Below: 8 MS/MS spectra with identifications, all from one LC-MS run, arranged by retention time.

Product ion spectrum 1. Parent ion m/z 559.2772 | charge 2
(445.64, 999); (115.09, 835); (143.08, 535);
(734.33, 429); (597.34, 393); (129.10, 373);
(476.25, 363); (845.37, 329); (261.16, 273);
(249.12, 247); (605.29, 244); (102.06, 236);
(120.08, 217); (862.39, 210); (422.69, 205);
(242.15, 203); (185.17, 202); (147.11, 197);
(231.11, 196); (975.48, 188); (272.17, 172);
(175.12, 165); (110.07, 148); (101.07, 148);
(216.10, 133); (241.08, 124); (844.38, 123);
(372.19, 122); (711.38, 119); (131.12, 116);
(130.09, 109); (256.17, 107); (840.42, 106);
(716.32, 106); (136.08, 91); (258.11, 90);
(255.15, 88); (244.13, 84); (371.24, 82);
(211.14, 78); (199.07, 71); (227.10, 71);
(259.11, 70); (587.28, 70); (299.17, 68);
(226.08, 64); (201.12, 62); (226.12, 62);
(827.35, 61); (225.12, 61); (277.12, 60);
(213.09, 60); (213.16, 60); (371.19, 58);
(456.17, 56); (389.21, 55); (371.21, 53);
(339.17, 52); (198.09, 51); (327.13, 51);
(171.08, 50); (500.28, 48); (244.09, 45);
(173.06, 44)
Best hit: [Carbamyl]-VLQEESQNK, 0.99
Modified residues: carbamylation on the N-terminus; Chemical formula: C45H76N14O19; Precursor error: -1.1 ppm; Species: Homo sapiens; Precursor neutral mass: 1116.540 Da
Fragment assignments: 115.09: a1, 143.08: b1, 734.33: y6, 129.10: y1-H2O, 476.25: y4, 845.37: y7-NH3, 261.16: y2, 605.29: y5, 102.06: immonium E, 862.39: y7, 422.69: y7-H2O(2+), 242.15: int(LQ), 147.11: y1, 975.48: y8, 101.07: immonium Q, 216.10: int(SQ), 844.38: y7-H2O, 372.19: y3-NH3, 130.09: y1-NH3, 256.17: b2, 716.32: y6-H2O, 258.11: int(QE), 244.13: y2-NH3, 587.28: y5-H2O, 389.21: y3, 198.09: int(SQ-H2O)

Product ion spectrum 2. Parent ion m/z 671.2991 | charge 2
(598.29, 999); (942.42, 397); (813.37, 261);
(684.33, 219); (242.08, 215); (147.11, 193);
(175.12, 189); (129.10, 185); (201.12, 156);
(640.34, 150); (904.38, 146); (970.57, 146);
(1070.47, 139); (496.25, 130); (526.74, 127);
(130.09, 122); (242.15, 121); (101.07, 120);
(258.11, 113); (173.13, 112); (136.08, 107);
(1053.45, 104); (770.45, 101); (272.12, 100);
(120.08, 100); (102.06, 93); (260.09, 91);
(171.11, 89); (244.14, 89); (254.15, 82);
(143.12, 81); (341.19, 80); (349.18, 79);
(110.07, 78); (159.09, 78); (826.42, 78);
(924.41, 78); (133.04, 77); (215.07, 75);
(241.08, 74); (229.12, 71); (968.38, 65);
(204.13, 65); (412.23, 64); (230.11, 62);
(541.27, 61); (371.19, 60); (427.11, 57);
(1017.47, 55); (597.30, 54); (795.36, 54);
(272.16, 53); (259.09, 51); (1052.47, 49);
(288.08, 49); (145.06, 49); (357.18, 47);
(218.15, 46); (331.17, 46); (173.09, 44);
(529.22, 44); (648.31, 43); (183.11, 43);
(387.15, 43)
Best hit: [Carbamyl]-DIQEESTFSSR, 0.99
Modified residues: carbamylation on the N-terminus; Chemical formula: C54H84N16O24; Precursor error: -0.6 ppm; Species: Homo sapiens; Precursor neutral mass: 1340.584 Da
Fragment assignments: 942.42: y8, 813.37: y7, 684.33: y6, 175.12: y1, 1070.47: y9, 496.25: y4, 526.74: y9-H2O(2+), 101.07: immonium Q, 1053.45: y9-NH3, 272.12: b2, 120.08: immonium F, 102.06: immonium E, 244.14: y2-H2O, 349.18: y3, 924.41: y8-H2O, 371.19: int(IQE), 597.30: y5, 795.36: y7-H2O, 1052.47: y9-H2O, 331.17: y3-H2O, 529.22: b4, 387.15: int(QEE)

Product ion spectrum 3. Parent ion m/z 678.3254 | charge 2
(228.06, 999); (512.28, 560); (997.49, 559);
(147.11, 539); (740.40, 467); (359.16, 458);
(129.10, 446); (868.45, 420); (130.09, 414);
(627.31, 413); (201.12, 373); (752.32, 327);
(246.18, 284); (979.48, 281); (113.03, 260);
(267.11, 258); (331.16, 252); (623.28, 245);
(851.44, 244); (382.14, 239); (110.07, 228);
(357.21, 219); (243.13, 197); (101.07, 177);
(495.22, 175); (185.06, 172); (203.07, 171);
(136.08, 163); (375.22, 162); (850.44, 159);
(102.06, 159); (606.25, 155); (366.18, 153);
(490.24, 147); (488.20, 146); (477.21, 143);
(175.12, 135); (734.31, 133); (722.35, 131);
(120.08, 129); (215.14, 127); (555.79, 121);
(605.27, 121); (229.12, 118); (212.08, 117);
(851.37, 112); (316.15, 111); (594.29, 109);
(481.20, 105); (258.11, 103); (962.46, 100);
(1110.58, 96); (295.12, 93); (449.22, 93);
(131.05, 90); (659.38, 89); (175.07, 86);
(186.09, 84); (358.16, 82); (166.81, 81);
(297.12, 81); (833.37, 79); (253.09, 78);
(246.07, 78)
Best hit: [Carbamyl]-SDLEQLDHEVK, 0.99
Modified residues: carbamylation on the N-terminus; Chemical formula: C56H90N16O23; Precursor error: -0.2 ppm; Species: Homo sapiens; Precursor neutral mass: 1354.636 Da
Fragment assignments: 228.06: b2-H2O, 512.28: y4, 997.49: y8, 147.11: y1, 740.40: y6, 359.16: b3, 129.10: y1-H2O, 868.45: y7, 130.09: y1-NH3, 627.31: y5, 201.12: int(DL-CO), 246.18: y2, 979.48: y8-H2O, 267.11: int(HE), 331.16: a3, 382.14: int(DHE), 110.07: immonium H, 357.21: y3-H2O, 243.13: int(LE), 101.07: immonium Q, 495.22: int(LDHE), 375.22: y3, 850.44: y7-H2O, 102.06: immonium E, 366.18: int(LDH), 490.24: y8-H2O(2+), 488.20: b4, 215.14: int(LE-CO), 555.79: y9(2+), 605.27: b10(2+), 229.12: int(DL), 481.20: int(DHEV), 258.11: int(EQ), 1110.58: y9, 131.05: b1, 358.16: int(DLE), 253.09: int(DH), 246.07: b2

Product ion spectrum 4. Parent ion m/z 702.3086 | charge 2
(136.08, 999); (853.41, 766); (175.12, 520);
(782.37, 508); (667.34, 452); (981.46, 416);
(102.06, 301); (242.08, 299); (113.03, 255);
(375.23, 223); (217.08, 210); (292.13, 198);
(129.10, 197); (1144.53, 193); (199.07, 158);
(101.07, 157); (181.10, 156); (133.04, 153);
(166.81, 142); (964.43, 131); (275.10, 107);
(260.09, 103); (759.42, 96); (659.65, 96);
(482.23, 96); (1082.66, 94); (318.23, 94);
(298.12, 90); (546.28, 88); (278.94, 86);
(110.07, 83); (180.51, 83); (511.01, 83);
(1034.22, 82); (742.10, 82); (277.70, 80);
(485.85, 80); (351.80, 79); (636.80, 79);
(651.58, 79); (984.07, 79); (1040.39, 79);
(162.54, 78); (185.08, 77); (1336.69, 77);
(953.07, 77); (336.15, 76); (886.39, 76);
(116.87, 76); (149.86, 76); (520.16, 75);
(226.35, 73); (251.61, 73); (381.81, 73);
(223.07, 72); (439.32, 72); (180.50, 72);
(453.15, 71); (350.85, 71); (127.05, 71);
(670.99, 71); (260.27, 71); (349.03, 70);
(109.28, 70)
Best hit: [Carbamyl]-SEYQADYESLR, 0.99
Modified residues: carbamylation on the N-terminus; Chemical formula: C59H86N16O24; Precursor error: +1.8 ppm; Species: Homo sapiens; Precursor neutral mass: 1402.603 Da
Fragment assignments: 136.08: immonium Y, 853.41: y7, 175.12: y1, 782.37: y6, 667.34: y5, 981.46: y8, 102.06: immonium E, 242.08: b2-H2O, 375.23: y3, 217.08: int(ES), 292.13: int(YQ), 1144.53: y9, 199.07: int(ES-H2O), 101.07: immonium Q, 964.43: y8-NH3, 260.09: b2, 482.23: y8-H2O(2+)

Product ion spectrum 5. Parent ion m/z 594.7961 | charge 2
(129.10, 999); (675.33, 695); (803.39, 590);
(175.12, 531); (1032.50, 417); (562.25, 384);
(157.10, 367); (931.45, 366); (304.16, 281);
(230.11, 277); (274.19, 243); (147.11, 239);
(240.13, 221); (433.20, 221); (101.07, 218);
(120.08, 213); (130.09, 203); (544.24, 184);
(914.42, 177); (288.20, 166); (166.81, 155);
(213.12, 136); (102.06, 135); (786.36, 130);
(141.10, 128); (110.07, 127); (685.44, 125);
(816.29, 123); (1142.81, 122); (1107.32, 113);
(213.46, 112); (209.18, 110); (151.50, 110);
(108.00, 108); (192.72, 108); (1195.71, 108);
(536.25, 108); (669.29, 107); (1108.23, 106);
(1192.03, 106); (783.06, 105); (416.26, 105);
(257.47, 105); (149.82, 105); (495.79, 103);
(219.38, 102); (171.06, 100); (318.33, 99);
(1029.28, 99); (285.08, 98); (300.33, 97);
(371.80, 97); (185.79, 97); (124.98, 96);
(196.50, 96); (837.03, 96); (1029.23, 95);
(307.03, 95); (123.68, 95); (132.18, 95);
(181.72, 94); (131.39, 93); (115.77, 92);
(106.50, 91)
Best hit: [Carbamyl]-LTQQLEEER, 0.99
Modified residues: carbamylation on the N-terminus; Chemical formula: C48H81N15O20; Precursor error: -0.5 ppm; Species: Homo sapiens; Precursor neutral mass: 1187.578 Da
Fragment assignments: 129.10: a1, 675.33: y5, 803.39: y6, 175.12: y1, 1032.50: y8, 562.25: y4, 157.10: b1, 931.45: y7, 304.16: y2, 230.11: int(TQ), 240.13: b2-H2O, 433.20: y3, 101.07: immonium Q, 544.24: y4-H2O, 914.42: y7-NH3, 102.06: immonium E

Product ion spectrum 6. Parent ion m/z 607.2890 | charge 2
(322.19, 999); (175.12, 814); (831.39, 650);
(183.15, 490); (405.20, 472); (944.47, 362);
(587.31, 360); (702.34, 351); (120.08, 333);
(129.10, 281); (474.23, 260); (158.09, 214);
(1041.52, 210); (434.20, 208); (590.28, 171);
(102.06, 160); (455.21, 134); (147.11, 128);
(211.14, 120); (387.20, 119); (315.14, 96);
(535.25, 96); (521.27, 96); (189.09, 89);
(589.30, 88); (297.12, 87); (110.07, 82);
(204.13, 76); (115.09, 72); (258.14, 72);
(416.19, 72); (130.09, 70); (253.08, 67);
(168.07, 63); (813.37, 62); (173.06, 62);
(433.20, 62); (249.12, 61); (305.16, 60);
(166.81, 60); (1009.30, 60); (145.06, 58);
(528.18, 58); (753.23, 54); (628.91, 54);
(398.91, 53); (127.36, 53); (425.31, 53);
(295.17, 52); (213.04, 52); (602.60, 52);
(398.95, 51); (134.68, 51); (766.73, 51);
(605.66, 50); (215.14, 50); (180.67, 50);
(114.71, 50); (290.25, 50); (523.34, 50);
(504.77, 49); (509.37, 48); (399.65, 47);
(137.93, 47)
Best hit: [Carbamyl]-EPIEDLSPDR, 0.99
Modified residues: carbamylation on the N-terminus; Chemical formula: C50H80N14O21; Precursor error: +1.0 ppm; Species: Homo sapiens; Precursor neutral mass: 1212.563 Da
Fragment assignments: 175.12: y1, 831.39: y7, 944.47: y8, 587.31: y5, 702.34: y6, 474.23: y4, 158.09: y1-NH3, 1041.52: y9, 102.06: immonium E, 455.21: int(PIED), 387.20: y3, 521.27: y9(2+), 813.37: y7-H2O, 173.06: b1, 145.06: a1

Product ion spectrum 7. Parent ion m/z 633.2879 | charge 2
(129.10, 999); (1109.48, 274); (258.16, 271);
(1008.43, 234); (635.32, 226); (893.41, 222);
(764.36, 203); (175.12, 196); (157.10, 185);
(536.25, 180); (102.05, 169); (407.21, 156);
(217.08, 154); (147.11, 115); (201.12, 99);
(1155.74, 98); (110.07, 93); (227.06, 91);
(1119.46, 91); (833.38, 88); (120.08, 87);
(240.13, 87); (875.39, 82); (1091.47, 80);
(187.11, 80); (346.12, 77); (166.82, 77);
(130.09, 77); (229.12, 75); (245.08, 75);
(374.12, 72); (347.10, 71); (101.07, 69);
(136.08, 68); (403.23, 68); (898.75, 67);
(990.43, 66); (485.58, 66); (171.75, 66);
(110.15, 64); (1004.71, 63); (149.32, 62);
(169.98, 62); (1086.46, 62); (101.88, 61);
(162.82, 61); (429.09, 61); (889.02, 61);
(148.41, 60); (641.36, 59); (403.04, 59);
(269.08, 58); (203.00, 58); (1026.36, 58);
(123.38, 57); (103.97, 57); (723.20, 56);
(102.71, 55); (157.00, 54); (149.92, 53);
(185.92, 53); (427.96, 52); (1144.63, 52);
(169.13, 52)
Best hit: [Carbamyl]-LTDEEVEMTR, 0.99
Modified residues: carbamylation on the N-terminus; Chemical formula: C50H84N14O22S; Precursor error: +0.6 ppm; Species: Homo sapiens; Precursor neutral mass: 1264.561 Da
Fragment assignments: 129.10: a1, 1109.48: y9, 258.16: y2-H2O, 1008.43: y8, 635.32: y5, 893.41: y7, 764.36: y6, 175.12: y1, 157.10: b1, 536.25: y4, 102.05: immonium E, 407.21: y3, 217.08: int(TD), 201.12: int(EV-CO), 227.06: int(DE-H2O), 240.13: b2-H2O, 875.39: y7-H2O, 1091.47: b9, 346.12: int(TDE), 229.12: int(EV), 245.08: int(DE), 374.12: int(DEE)

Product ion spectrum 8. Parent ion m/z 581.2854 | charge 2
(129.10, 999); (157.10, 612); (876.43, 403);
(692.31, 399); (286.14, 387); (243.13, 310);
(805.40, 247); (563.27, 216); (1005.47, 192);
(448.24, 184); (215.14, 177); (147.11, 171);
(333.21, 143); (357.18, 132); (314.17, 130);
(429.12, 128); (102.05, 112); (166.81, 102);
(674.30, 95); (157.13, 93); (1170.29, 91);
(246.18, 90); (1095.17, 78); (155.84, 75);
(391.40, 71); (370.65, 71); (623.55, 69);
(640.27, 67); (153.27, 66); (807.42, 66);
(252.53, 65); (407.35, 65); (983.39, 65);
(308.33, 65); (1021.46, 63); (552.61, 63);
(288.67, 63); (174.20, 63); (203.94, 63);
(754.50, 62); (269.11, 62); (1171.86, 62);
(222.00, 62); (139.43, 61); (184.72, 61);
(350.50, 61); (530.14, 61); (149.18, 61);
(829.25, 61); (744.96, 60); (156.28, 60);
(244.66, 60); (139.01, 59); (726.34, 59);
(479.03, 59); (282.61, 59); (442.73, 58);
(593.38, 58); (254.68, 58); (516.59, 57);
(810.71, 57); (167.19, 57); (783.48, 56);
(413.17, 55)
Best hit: [Carbamyl]-LEAIEDDSVK, 0.99
Modified residues: carbamylation on the N-terminus; Chemical formula: C48H80N12O21; Precursor error: +0.1 ppm; Species: Homo sapiens; Precursor neutral mass: 1160.556 Da
Fragment assignments: 129.10: a1, 157.10: b1, 876.43: y8, 692.31: y6, 286.14: b2, 243.13: int(IE), 805.40: y7, 563.27: y5, 1005.47: y9, 448.24: y4, 215.14: int(IE-CO), 147.11: y1, 333.21: y3, 357.18: b3, 314.17: int(EAI), 102.05: immonium E, 674.30: y6-H2O, 246.18: y2

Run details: The origin of the sample is Homo sapiens. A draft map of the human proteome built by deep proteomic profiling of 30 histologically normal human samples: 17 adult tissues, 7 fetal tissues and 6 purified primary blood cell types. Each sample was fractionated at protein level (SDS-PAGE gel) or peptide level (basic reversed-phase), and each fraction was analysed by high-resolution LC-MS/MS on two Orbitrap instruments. Sample details: clinical group: histologically normal; time: adult; material: adrenal gland; extract: basic reversed-phase peptide fractionation; method: basic reversed-phase fractionation, LTQ Orbitrap Velos; fraction: 27. Enzyme used for proteolysis: trypsin. The experiment used HCD for fragmentation.